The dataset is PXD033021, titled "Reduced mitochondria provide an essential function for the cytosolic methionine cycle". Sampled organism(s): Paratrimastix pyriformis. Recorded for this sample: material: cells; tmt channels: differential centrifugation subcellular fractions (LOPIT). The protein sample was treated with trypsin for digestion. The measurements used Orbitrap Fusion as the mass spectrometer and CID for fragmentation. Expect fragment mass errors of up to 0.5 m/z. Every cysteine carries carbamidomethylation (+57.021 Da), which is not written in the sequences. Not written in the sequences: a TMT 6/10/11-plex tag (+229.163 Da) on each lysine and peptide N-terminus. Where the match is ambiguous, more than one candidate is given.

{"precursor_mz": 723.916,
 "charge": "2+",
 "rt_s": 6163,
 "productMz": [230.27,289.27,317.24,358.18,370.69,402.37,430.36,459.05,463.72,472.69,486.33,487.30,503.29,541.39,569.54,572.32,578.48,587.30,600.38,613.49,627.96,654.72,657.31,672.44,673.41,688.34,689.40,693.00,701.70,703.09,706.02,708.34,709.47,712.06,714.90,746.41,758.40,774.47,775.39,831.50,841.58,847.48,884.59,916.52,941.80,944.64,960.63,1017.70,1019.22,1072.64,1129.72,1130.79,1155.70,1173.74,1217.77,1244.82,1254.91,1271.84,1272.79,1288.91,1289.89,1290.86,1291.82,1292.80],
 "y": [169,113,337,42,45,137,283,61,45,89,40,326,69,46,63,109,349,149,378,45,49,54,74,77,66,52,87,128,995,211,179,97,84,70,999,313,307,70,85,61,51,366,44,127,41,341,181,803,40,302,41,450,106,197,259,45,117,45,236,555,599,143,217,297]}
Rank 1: SLGLTGWQTVR
Match confidence: 0.99
Calculated mass: 1445.8194 Da
Explained intensity: 53%
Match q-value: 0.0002
Taxon: Paratrimastix pyriformis
Stretches of unproven order: none
Peaks accounted for: a1 289.27, b1 317.24, y3-17 358.18, a2 402.37, b2 430.36, y4-17 486.33, b3 487.30, y4 503.29, b4 600.38, y5-17 672.44, y5 689.40, precursor-18^2 714.90, y6 746.41, b6 758.40, y7 847.48, b7 944.64, y8 960.63, y9 1017.70, b8 1072.64, y10 1130.79, b9-18 1155.70, b9 1173.74, a10 1244.82, b10-18 1254.91, b10 1272.79